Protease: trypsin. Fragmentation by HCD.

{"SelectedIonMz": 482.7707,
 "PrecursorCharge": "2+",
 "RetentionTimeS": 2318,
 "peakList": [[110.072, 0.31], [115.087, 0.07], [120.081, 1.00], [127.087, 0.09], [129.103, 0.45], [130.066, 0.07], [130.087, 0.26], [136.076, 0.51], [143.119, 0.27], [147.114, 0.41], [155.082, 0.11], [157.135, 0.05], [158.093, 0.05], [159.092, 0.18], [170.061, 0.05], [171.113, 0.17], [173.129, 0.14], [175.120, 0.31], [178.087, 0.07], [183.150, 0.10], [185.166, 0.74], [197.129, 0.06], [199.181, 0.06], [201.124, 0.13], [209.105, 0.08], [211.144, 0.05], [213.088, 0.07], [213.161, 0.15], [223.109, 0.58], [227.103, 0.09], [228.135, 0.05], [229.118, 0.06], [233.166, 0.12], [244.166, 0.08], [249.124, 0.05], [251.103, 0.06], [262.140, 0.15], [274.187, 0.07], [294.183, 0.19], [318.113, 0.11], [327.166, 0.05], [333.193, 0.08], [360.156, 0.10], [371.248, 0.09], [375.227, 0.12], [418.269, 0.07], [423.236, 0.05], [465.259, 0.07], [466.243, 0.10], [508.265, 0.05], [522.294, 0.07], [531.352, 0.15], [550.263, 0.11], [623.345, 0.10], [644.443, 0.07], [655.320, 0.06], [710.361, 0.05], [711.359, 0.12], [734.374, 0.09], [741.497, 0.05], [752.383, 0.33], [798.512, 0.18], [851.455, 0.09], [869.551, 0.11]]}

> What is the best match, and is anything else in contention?
LVETFLDK
Assignment confidence: 0.99

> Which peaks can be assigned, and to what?
imm. F at 120.081, y1-H2O at 129.103, y1-NH3 at 130.087, y1 at 147.114, a2 at 185.166, b2 at 213.161, y2 at 262.140, y3 at 375.227, y4 at 522.294, y5 at 623.345, y6-H2O at 734.374, y6 at 752.383, y7 at 851.455

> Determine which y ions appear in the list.
y1, y2, y3, y4, y5, y6 and y7.

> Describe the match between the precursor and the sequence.
The expected m/z is 482.7711, making the error -0.9 ppm.

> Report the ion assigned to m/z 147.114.
The peak at m/z 147.114 is y1: the last residue (K), charge 1+.